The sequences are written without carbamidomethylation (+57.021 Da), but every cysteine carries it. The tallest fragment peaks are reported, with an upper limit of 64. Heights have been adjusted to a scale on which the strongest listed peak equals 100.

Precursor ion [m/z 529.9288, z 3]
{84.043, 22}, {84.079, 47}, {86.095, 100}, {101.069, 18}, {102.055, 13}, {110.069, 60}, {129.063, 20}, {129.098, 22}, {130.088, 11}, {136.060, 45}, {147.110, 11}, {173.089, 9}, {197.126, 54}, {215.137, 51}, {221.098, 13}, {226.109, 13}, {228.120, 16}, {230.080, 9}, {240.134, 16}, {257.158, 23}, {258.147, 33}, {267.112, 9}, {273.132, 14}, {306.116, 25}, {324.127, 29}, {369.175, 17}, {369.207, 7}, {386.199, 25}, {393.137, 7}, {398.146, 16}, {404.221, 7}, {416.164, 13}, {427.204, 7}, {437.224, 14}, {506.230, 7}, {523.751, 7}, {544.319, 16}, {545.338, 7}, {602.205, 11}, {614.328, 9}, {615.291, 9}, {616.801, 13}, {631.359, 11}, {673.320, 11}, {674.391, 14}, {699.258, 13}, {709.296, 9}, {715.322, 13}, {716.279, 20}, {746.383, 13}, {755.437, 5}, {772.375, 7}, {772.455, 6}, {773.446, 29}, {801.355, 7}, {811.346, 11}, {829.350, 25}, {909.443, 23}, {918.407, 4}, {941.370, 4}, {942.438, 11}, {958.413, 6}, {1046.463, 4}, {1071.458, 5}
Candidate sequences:
* EILGEHYDNIEQK: 99%
Modified residues: none | Intensity explained: 49% | Backbone bonds with an ion: 9 of 12 | Observed mass: 1586.765 Da
Annotation:
{84.043, 22} immonium E-18, {84.079, 47} immonium K-17, {86.095, 100} immonium L/I, {101.069, 18} immonium Q, {102.055, 13} a1, {110.069, 60} immonium H, {129.063, 20} none, {129.098, 22} none, {130.088, 11} y1-17, {136.060, 45} none, {147.110, 11} y1, {173.089, 9} none, {197.126, 54} none, {215.137, 51} a2, {221.098, 13} none, {226.109, 13} none, {228.120, 16} none, {230.080, 9} none, {240.134, 16} none, {257.158, 23} none, {258.147, 33} y2-17, {267.112, 9} none, {273.132, 14} none, {306.116, 25} none, {324.127, 29} GEH internal, {369.175, 17} none, {369.207, 7} none, {386.199, 25} y3-18, {393.137, 7} none, {398.146, 16} none, {404.221, 7} y3, {416.164, 13} HYD internal, {427.204, 7} none, {437.224, 14} LGEH internal, {506.230, 7} YDNI internal, {523.751, 7} y8^2+, {544.319, 16} none, {545.338, 7} none, {602.205, 11} none, {614.328, 9} y5-17, {615.291, 9} none, {616.801, 13} y10^2+, {631.359, 11} y5, {673.320, 11} y11^2+, {674.391, 14} none, {699.258, 13} none, {709.296, 9} none, {715.322, 13} none, {716.279, 20} none, {746.383, 13} y6, {755.437, 5} none, {772.375, 7} none, {772.455, 6} none, {773.446, 29} none, {801.355, 7} none, {811.346, 11} none, {829.350, 25} none, {909.443, 23} y7, {918.407, 4} none, {941.370, 4} none, {942.438, 11} none, {958.413, 6} none, {1046.463, 4} y8, {1071.458, 5} b9

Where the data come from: Phosphoproteomic-style LC-MS/MS runs of what is probably Klebsiella pneumoniae, with peptides enriched by hydroxy acid-modified metal oxide chromatography (HAMMOC). Runs include enriched samples, a precipitate fraction and a magA-labelled sample set, each in duplicate. For digestion, trypsin was used.